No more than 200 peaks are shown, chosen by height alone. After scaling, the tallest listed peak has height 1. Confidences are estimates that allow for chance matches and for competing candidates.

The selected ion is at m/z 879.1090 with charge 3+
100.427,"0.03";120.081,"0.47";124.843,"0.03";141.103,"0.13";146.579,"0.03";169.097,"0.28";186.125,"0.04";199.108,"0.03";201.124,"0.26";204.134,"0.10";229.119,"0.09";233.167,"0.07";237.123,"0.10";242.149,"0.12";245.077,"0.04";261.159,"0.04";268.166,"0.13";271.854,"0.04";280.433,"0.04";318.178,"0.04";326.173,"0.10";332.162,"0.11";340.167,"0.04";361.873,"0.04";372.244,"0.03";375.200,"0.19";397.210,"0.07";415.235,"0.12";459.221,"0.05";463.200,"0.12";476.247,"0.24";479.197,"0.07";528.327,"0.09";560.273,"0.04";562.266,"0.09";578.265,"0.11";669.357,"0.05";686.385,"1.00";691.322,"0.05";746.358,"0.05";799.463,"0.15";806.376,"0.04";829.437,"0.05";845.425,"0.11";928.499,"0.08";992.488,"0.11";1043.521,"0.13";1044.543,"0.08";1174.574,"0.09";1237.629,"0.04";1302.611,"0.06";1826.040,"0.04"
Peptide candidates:
- DLPAYM(ox)VPAVFIQMDELPLTGNGK (confidence 98%)
Precursor error: -0.8 ppm
Taxon: Bacillus subtilis
Residues the ladder does not order: D1-L2, M6-V7, P8-Q13, M14-E16, P18-L19, G23-K24
Peak annotations: 120.081: imm(F); 141.103: PA-CO internal; 169.097: PA internal; 186.125: y2-H2O; 201.124: a2; 204.134: y2; 229.119: b2; 233.167: FI-CO internal; 242.149: IQ internal; 245.077: DE internal; 261.159: FI internal; 268.166: VPA internal; 318.178: y3; 326.173: b3; 332.162: PAY internal; 375.200: y4; 397.210: b4; 415.235: PAVF internal; 459.221: y5-NH3; 476.247: y5; 479.197: PAYM(ox) internal; 560.273: b5; 578.265: PAYM(ox)V internal; 669.357: y7-NH3; 686.385: y7; 799.463: y8; 806.376: b7; 1174.574: y11

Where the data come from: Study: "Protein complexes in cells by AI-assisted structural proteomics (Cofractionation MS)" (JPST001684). The sample originates from Bacillus subtilis subsp. subtilis str. 168. The sample: strain: 168. Enzymatic digestion was performed using trypsin. Acquisition was done on Q Exactive.